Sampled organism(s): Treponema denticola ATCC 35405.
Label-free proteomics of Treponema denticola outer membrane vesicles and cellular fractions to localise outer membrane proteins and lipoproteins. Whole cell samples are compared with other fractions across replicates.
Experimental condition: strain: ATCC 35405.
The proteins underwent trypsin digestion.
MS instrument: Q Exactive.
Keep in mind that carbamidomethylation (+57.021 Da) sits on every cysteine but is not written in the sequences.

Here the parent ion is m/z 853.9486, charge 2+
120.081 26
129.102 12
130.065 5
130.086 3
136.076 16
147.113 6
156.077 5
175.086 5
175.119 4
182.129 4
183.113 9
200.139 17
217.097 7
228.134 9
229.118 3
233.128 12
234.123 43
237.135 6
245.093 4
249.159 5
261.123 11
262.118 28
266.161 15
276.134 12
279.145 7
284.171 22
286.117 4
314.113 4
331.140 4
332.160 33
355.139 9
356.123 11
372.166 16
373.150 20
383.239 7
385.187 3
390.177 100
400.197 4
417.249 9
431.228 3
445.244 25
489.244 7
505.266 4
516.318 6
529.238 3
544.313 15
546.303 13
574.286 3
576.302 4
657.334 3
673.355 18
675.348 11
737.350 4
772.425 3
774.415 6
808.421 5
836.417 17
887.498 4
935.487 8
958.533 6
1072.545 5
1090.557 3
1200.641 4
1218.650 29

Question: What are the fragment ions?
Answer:
ion	m/z
y1 +K	147.113
y2 +H	284.171
y3 +V	383.239
y4 +Y	546.303
y5 +E	675.348
y6 +V	774.415
y7 +L	887.498
y8 +A	958.533
y10 +PY	1218.650
b2 +NF	262.118
b3 +Q	390.177
b4 +V	489.244
y1-H2O	129.102
y1-NH3	130.086
y2-H2O	266.161
y5-H2O	657.334
y10-H2O	1200.641
b2-NH3	245.093
b3-H2O	372.166
b3-NH3	373.150
a2	234.123
int(QV-CO)	200.139
int(QV)	228.134
int(VE)	229.118
int(PY-CO)	233.128
int(VH)	237.135
int(PY)	261.123
int(FQ)	276.134
int(PYA)	332.160
int(YVH)	400.197
int(VPYA)	431.228
int(PYAL)	445.244
int(LVEY)	505.266
int(EYVH)	529.238
int(PYALV)	544.313
int(PYALVE)	673.355
imm(F)	120.081
imm(Y)	136.076

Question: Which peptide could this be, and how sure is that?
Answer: NFQVPYALVEYVHK 0.99

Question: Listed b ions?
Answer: b2, b3 and b4.

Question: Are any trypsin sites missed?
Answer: No missed cleavages.

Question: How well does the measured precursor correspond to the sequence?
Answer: -0.1 ppm, based on a calculated m/z of 853.9487.